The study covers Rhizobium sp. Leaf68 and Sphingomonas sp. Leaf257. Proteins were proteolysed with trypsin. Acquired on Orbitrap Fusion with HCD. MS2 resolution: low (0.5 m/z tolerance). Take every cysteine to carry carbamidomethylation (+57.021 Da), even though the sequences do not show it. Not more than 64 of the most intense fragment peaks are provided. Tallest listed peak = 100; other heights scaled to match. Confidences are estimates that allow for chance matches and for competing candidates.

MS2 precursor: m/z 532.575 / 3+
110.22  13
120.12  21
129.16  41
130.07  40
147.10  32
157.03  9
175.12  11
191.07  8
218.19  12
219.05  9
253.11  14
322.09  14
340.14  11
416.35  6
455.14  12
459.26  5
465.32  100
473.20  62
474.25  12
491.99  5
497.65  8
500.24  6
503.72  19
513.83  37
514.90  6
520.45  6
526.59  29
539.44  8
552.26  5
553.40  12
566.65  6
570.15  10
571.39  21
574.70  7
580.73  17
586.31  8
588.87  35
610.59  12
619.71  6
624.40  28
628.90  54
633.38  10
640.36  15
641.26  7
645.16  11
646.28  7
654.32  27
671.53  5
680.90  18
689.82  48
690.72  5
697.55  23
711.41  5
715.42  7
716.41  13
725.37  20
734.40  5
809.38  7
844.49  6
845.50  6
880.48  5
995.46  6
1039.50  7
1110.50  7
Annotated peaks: 110.22 imm. H, 120.12 imm. F, 129.16 y1-H2O, 147.10 y1, 175.12 a2, 218.19 y2, 322.09 b3-H2O, 340.14 b3, 455.14 b4, 465.32 y12+++, 503.72 y13+++, 513.83 y9++, 526.59 precursor-H2O+++, 552.26 b5-H2O, 570.15 b5, 571.39 y10++, 580.73 b10++, 628.90 y11++, 645.16 b11-H2O++, 654.32 b11++, 680.90 b12-H2O++, 689.82 b12++, 697.55 y12++, 716.41 b13-H2O++, 725.37 b13++
Ranking:
1) SDHDDASFREFAAK - 0.99
Modifications: none; Elemental formula: C68H98N20O25; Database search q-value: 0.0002; Source protein: Glucose-6-phosphate 1-dehydrogenase (zwf, A0ABU5LP35)